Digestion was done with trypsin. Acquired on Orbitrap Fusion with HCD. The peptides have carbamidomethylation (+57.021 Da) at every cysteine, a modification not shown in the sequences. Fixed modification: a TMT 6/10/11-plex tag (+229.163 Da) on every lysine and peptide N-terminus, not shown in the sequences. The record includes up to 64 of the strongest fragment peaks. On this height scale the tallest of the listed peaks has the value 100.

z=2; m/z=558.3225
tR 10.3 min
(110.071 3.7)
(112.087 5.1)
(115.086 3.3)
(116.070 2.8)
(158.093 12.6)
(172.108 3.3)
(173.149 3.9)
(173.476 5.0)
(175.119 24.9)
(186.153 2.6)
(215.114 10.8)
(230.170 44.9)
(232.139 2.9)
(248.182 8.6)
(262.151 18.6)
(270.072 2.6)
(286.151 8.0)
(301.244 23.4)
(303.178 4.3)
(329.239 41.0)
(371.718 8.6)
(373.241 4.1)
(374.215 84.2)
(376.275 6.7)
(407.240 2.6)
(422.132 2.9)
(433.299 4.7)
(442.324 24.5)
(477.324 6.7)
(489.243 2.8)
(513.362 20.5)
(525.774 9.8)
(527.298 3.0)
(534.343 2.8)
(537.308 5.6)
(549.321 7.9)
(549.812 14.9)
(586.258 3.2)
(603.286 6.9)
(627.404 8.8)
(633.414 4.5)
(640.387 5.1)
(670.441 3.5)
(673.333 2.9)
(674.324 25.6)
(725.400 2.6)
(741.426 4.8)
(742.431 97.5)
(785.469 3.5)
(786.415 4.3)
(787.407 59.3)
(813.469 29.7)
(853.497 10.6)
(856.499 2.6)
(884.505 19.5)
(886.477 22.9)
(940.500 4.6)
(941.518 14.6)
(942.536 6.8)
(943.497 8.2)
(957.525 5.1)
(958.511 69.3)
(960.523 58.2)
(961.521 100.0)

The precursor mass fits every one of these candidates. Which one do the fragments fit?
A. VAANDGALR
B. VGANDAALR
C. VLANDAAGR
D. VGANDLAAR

Final answer: C, VLANDAAGR. The number of matched b and y ions is 4 for A, 4 for B, 15 for C and 4 for D.

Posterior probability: 99%
Marked peaks:
112.09 → immonium R-NH3
158.09 → y1-NH3+
175.12 → y1+
215.11 → y2-NH3+
230.17 → cleaved tag
232.14 → y2+
286.15 → y3-NH3+
301.24 → a1+
303.18 → y3+
329.24 → b1+
374.22 → y4+
442.32 → b2+
489.24 → y5+
513.36 → b3+
549.32 → precursor-H2O++
549.81 → precursor-NH3++
586.26 → y6-NH3+
603.29 → y6+
627.40 → b4+
674.32 → y7+
725.40 → b5-NH3+
742.43 → b5+
785.47 → a6+
787.41 → y8+
813.47 → b6+
884.51 → b7+